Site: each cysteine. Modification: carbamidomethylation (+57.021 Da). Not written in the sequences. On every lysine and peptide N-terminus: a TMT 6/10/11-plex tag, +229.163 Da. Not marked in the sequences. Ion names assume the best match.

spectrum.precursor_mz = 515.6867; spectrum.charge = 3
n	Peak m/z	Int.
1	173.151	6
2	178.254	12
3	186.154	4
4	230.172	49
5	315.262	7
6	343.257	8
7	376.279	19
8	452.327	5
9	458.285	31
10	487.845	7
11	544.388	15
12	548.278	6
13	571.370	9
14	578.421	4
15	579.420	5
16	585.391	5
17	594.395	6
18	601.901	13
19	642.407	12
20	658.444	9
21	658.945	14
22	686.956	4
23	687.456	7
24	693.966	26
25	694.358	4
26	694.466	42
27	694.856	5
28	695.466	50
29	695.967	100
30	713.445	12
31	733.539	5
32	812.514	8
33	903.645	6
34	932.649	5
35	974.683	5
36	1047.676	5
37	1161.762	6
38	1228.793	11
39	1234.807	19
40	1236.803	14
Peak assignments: 376.28 = y1 +K; 733.54 = y2 +K; 903.65 = y4 +AV; 452.33 = y4^2; 974.68 = y5 +A; 487.85 = y5^2; 544.39 = y6^2 +L; 601.90 = y7^2 +D; 343.26 = b1 +L; 458.29 = b2 +D; 571.37 = b3 +L; 642.41 = b4 +A; 713.45 = b5 +A; 812.51 = b6 +V; 585.39 = b7^2 +K; 315.26 = a1; 230.17 = whole tag
Best match: LDLAAVKK - 99%
Chemical formula: C63[13C]12H132N13[15N]3O17
Monoisotopic mass: 1544.0270 Da
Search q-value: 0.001
Protein match: Catalase-peroxidase (katG, Q24YU1)
Residues: 59-66
Organism: Desulfitobacterium hafniense
Precursor neutral mass: 1544.038 Da
Stretches of unproven order: none

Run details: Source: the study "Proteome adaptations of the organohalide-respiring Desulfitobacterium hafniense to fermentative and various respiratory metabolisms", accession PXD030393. The sample was obtained from Desulfitobacterium hafniense DCB-2. Experimental condition: strain: DCB-2; material: cells; extract: OFF-Gel peptide fraction; fraction: 11. Digestion protease: trypsin. MS2 spectra: HCD, acquired on Orbitrap Fusion Lumos.